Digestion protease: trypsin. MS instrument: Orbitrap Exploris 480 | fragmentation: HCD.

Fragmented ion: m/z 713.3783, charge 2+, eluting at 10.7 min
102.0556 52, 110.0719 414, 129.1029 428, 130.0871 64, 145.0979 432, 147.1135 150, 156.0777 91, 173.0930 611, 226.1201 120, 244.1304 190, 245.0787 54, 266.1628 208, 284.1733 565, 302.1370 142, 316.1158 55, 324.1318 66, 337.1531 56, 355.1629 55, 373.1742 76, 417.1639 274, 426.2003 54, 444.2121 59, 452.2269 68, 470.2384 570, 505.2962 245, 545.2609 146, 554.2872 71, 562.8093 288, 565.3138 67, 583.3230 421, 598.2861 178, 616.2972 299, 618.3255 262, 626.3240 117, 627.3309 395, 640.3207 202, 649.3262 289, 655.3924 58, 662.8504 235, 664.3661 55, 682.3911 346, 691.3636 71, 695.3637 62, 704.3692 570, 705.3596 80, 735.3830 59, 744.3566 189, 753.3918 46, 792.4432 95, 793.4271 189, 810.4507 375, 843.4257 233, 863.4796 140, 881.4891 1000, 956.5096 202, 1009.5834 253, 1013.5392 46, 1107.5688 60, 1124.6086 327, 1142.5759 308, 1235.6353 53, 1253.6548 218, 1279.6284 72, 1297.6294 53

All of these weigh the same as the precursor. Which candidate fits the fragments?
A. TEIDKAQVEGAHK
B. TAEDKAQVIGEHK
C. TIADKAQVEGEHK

Option: B; peptide: TAEDKAQVIGEHK. In terms of matched b and y ions, the counts are 6 for A, 26 for B and 9 for C.

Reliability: 0.99
Assigned peaks: Imm-E (102.0556), Imm-H (110.0719), y1-18 (129.1029), y1-17 (130.0871), a2 (145.0979), y1 (147.1135), b2 (173.0930), internal-DK (244.1304), internal-ED (245.0787), y2-18 (266.1628), y2 (284.1733), b3 (302.1370), internal-AED (316.1158), internal-GEH (324.1318), internal-EDK-18 (355.1629), internal-EDK (373.1742), b4 (417.1639), internal-AEDK (444.2121), y4-18 (452.2269), y4 (470.2384), y9(2+) (505.2962), b5 (545.2609), y10(2+) (562.8093), y5-18 (565.3138), y5 (583.3230), b6-18 (598.2861), b6 (616.2972), y11-18(2+) (618.3255), y11(2+) (627.3309), b12(2+) (640.3207), y12(2+) (662.8504), y6 (682.3911), precursor-18(2+) (704.3692), b7 (744.3566), y7-18 (792.4432), y7-17 (793.4271), y7 (810.4507), b8 (843.4257), y8-18 (863.4796), y8 (881.4891), b9 (956.5096), y9 (1009.5834), b10 (1013.5392), y10 (1124.6086), b11 (1142.5759), y11-18 (1235.6353), y11 (1253.6548), b12 (1279.6284)